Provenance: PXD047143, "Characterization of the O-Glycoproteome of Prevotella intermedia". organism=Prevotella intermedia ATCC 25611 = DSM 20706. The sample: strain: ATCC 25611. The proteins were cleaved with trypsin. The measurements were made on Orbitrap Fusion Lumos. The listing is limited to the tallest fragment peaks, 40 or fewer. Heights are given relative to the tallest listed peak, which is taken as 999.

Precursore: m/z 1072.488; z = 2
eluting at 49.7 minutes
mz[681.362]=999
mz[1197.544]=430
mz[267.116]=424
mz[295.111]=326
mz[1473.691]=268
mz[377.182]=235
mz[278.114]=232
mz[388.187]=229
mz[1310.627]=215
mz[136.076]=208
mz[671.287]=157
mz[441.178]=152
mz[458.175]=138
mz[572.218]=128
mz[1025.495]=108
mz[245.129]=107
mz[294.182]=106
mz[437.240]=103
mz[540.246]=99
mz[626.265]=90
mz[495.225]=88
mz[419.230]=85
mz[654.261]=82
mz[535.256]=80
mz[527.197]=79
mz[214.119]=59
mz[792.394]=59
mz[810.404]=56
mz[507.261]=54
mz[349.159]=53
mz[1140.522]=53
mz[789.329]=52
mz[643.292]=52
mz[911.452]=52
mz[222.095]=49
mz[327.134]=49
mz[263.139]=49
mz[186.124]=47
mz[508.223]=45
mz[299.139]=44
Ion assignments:
m/z 294.182: y2 +FK
m/z 437.240: y3 +E(+14.02)
m/z 681.362: y5 +PF
m/z 810.404: y6 +E
m/z 911.452: y7 +T
m/z 1025.495: y8 +N
m/z 1140.522: y9 +D
m/z 1197.544: y10 +G
m/z 1310.627: y11 +I
m/z 1473.691: y12 +Y
m/z 295.111: b2 +MY
m/z 458.175: b3 +Y
m/z 572.218: b4 +N
m/z 671.287: b5 +V
m/z 419.230: y3-H2O
m/z 792.394: y6-H2O
m/z 654.261: b5-NH3
m/z 267.116: a2
m/z 643.292: a5
m/z 186.124: NV-CO internal
m/z 214.119: NV internal
m/z 245.129: PF internal
m/z 263.139: VY internal
m/z 278.114: YN internal
m/z 299.139: YY-CO internal
m/z 327.134: YY internal
m/z 377.182: YNV internal
m/z 388.187: PFE(+14.02) internal
m/z 441.178: YYN internal
m/z 535.256: PFE(+14.02)F internal
m/z 540.246: YYNV internal
m/z 136.076: imm Y
Best hit: MYYNVYIGDNTEPFE(+14.02)FK
ID confidence: 90%
Also possible: -
Mods: methylation on E15 | Chemical formula: C101H138N20O30S | Monoisotopic mass: 2142.9608 Da | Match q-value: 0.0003 | Precursor neutral mass: 2142.961 Da | Order taken from the database: M1-Y2, P13-F14, F16-K17